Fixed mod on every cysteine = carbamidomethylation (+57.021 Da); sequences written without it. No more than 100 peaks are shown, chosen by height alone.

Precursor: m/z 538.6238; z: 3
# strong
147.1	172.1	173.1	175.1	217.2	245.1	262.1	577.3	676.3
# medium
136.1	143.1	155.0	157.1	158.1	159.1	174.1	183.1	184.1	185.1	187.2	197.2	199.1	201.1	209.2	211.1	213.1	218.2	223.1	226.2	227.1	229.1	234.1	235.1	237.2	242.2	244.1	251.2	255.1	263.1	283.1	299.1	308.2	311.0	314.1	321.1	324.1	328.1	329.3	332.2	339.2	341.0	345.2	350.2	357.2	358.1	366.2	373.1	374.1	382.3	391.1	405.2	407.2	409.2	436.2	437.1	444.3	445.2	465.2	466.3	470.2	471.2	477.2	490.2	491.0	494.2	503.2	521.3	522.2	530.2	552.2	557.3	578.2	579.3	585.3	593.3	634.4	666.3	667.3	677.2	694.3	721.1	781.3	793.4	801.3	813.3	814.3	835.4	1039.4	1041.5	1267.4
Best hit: MLSIKDLHVSVEDK, probability 0.99
Molecular formula: C70H120N18O23S
Precursor mass error: +0.1 ppm
Measured neutral mass: 1612.850 Da
Order taken from the database: M1-L2
Fragment matches: 147.1 y1 | 217.2 a2 | 244.1 y2-H2O | 245.1 b2 | 262.1 y2 | 314.1 b3-H2O | 332.2 b3 | 345.2 b6²⁺ | 373.1 y3-H2O | 374.1 y3-H2O+i | 391.1 y3 | 407.2 y7²⁺ | 490.2 y4 | 521.3 y9²⁺ | 577.3 y5 | 578.2 y5+i | 585.3 y10²⁺ | 676.3 y6 | 677.2 y6+i | 801.3 b7 | 813.3 y7 | 1041.5 y9

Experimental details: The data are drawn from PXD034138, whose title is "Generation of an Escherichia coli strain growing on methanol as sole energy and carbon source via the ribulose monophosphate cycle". The sample analysed here came from Escherichia coli. Experimental condition: material: cells. Enzyme: trypsin. Instrument for these spectra: Orbitrap Fusion Lumos. Low-resolution MS/MS; allow 0.5 m/z on fragment masses.